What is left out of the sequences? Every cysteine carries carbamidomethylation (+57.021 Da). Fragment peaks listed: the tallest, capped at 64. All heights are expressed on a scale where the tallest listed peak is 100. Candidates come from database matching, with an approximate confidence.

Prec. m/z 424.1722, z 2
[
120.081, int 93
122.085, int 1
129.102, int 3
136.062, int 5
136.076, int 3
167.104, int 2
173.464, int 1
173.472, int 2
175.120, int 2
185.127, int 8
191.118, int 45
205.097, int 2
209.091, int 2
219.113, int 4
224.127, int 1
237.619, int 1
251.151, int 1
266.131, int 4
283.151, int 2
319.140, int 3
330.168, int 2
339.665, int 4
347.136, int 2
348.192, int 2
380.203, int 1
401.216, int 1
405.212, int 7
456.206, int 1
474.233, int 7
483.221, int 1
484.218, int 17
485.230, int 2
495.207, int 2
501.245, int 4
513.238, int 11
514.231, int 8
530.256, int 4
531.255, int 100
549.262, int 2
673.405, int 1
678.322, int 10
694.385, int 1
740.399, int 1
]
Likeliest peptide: AFGS(ph)GYR(+10) - 99%
PTMs: phosphorylation on S4 and a heavy SILAC label on R7; Calculated mass: 846.3301 Da; Precursor mass error: -0.3 ppm; Matched intensity: 77%; Measured neutral mass: 846.330 Da; Order not fixed by the main ion series: A1-F2, G3-S4
Annotated peaks:
- 120.081: imm(F)
- 136.076: imm(Y)
- 185.127: y1
- 191.118: a2
- 205.097: internal-FG
- 219.113: b2
- 237.619: y4-H3PO4++
- 266.131: y5-H3PO4++
- 339.665: y6-H3PO4++
- 348.192: y2
- 405.212: y3
- 474.233: y4-H3PO4
- 531.255: y5-H3PO4
- 678.322: y6-H3PO4

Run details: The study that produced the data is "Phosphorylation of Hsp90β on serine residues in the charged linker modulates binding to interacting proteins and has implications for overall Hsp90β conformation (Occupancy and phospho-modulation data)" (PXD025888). The sample derives from Homo sapiens. Instrument used: Orbitrap Fusion.